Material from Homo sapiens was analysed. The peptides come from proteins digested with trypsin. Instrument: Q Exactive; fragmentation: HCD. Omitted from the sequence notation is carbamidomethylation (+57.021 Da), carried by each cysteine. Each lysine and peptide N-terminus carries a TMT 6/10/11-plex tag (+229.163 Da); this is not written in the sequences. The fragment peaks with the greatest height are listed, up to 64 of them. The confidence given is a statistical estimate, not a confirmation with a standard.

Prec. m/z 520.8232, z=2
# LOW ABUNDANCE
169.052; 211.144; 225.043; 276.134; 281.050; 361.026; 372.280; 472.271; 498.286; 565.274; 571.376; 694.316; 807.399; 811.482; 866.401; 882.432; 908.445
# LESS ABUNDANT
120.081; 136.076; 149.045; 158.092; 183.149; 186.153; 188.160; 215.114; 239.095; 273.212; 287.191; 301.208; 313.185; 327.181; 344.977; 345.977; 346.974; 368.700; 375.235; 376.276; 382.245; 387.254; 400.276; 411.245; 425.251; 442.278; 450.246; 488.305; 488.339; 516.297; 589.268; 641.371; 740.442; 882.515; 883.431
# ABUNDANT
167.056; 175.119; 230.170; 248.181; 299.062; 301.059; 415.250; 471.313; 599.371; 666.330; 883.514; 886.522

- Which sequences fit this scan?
  * AVAQPLGR: almost certain, 99%

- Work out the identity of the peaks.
  * 158.092 = y1-17
* 175.119 = y1
* 215.114 = y2-17
* 230.170 = cleaved tag
* 273.212 = a1
* 301.208 = b1
* 372.280 = a2
* 400.276 = b2
* 425.251 = y4-17
* 442.278 = y4
* 471.313 = b3
* 571.376 = a4
* 599.371 = b4
* 641.371 = y6
* 740.442 = y7

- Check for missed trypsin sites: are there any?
  There are none.

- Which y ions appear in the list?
  y1, y4, y6 and y7.

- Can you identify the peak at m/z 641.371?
  The peak at m/z 641.371 is assigned to y6, which represents the last 6 residues (AQPLGR), charge 1+.

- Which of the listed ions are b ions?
  b1, b2, b3 and b4.